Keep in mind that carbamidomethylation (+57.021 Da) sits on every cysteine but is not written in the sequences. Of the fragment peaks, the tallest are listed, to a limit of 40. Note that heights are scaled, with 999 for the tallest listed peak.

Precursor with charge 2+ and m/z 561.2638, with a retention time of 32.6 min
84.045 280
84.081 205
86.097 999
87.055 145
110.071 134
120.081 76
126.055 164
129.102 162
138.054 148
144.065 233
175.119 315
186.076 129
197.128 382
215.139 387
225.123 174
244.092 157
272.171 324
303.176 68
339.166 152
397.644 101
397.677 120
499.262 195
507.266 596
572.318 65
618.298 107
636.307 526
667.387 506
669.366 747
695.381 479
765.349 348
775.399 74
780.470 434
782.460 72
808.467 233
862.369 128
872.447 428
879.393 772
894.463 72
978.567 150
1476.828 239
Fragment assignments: y1 = 175.119, y2 = 303.176, y4 = 507.266, y5 = 636.307, y6 = 765.349, y7 = 879.393, y5-18 = 618.298, y7-17 = 862.369, b2-18 = 225.123, b3-18 = 339.166, a2 = 215.139, internal-NE = 244.092, E-18 immonium = 84.045, L/I immonium = 86.097, N immonium = 87.055, F immonium = 120.081
Best hit: ELNEEGFQR
How sure: 99%
Other possibilities: nothing close
Modifications: none; Molecular formula: C47H72N14O18; Calculated mass: 1120.5149 Da; Cleavages seen: 6 of 8; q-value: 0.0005; Measured neutral mass: 1120.513 Da; Residues the ladder does not order: E1-L2, G6-F7

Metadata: Organism(s): Schistosoma mansoni. Conditions of this sample: material: esophageal fragment of adult worm; time: adult, 45 days after mouse infection. Protease used: trypsin. The mass spectrometer was Q Exactive HF.